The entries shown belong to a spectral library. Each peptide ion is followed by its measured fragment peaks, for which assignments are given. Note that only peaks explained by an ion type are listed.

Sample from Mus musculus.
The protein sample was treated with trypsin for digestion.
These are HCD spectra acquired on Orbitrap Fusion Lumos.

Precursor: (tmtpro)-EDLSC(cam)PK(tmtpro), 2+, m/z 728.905
305.215   1741 = intact tag
406.262   531 = a(1)
434.258   1886 = b(1)
451.318   1752 = y(1)
548.374   9999 = y(2)
549.286   6237 = b(2)
662.367   2090 = b(3)
708.407   1889 = y(3)
719.897   940 = precursor-H2O²⁺
731.393   619 = b(4)-H2O
749.403   2698 = b(4)
795.434   2380 = y(4)
881.440   2603 = a(5)
891.423   891 = b(5)-H2O
908.512   1624 = y(5)
909.431   3957 = b(5)
1023.540   790 = y(6)
Reliability: almost certain, 99%